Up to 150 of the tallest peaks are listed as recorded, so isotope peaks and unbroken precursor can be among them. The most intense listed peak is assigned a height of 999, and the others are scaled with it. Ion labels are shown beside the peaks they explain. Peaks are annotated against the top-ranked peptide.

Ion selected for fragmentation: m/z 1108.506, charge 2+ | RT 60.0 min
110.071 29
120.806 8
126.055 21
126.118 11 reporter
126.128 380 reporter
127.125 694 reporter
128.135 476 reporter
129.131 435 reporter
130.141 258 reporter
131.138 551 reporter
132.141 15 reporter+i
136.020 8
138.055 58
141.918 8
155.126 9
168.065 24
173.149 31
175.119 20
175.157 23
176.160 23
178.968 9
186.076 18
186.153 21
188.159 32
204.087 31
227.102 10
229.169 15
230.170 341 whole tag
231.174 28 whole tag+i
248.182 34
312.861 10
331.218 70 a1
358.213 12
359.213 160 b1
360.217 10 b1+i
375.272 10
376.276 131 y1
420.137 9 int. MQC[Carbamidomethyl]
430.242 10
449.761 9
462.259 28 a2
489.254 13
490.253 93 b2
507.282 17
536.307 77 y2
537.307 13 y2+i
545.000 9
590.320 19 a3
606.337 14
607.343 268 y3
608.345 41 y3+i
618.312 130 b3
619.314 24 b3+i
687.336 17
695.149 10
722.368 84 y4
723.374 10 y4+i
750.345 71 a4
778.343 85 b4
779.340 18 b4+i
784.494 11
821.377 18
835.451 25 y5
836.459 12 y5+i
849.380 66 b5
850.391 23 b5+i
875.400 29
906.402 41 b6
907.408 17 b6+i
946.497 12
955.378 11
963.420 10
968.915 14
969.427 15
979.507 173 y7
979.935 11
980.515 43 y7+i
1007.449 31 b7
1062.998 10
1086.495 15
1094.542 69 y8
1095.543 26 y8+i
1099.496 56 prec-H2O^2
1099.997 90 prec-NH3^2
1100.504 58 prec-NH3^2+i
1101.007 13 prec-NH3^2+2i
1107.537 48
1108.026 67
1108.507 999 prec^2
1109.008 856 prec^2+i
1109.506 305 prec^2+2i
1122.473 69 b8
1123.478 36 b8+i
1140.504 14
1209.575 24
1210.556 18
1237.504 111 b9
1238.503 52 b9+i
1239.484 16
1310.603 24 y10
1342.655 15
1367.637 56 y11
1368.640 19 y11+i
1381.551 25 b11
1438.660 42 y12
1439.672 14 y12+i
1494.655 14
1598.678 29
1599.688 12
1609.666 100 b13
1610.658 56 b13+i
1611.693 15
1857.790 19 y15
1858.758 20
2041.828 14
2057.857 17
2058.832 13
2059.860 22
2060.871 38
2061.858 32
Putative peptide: [TMT6plex]-EMQC[Carbamidomethyl]AGTDDGSIDAC[Carbamidomethyl]K[TMT6plex]
Posterior probability: 99%
Mods: a TMT 6/10/11-plex tag on the N-terminus, carbamidomethylation on C4, carbamidomethylation on C15 and a TMT 6/10/11-plex tag on K16 | Elemental formula: C82[13C]8H148N22[15N]2O34S3 | Calculated monoisotopic mass: 2214.9961 Da | Share of listed intensity explained: 88% | Source protein: Complement factor I (CFI, A0A3Q1MIF4) | Position in protein: 542-557 | Protein's organism: Bos taurus | Precursor neutral mass: 2214.997 Da | Residues the ladder does not order: G10-S11

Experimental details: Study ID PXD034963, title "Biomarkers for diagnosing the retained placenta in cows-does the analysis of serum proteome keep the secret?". The sample originates from Bos taurus. Sample details: material: serum; time: 12-24 h after calving; mixed groups: retained placenta and physiologic puerperium samples plus pooled internal standard. The proteins had been digested by trypsin. Measurements were performed with Q Exactive as the instrument.